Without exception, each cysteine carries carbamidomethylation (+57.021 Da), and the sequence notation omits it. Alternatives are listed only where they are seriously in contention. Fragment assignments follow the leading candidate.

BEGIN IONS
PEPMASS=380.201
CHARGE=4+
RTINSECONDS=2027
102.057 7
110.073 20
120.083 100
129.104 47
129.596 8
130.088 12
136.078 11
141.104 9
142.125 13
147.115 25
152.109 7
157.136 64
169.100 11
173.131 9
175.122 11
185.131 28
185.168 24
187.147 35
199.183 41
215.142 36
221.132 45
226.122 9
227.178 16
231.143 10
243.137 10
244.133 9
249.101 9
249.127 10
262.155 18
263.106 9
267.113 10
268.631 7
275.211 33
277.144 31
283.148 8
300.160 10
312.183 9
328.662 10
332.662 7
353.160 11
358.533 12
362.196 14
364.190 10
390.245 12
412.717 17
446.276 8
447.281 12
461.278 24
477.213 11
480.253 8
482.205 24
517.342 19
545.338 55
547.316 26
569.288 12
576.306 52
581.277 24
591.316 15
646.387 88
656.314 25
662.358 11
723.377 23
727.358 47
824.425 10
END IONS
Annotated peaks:
147.115,y1
275.211,y2
461.278,y4
231.143,y4^2
576.306,y5
723.377,y6
362.196,y6^2
824.425,y7
412.717,y7^2
353.160,b3
482.205,b4
581.277,b5
129.104,y1-H2O
130.088,y1-NH3
129.596,y2-NH3^2
102.057,imm E
110.073,imm H
120.083,imm F
Candidates:
1. SQHEVLTFDADKK (99%)
Mods: none | Calculated monoisotopic mass: 1516.7522 Da | Share of listed intensity explained: 34% | Bond coverage: 9 of 12 | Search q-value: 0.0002 | Protein: FAD-dependent oxidoreductase (RAK27_10280, A0AAW9K4C9) | Position in protein: 75-87 | Species: Carnobacterium maltaromaticum | Measured neutral mass: 1516.775 Da | Residues the ladder does not order: S1-H3, A10-D11

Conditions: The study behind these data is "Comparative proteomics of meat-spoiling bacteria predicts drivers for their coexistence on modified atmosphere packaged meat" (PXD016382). Recorded for this sample: material: bacterial cells; medium: meat simulation medium; time: exponential growth phase. Enzyme used for proteolysis: trypsin. Which instrument and fragmentation? Q Exactive HF-X and HCD.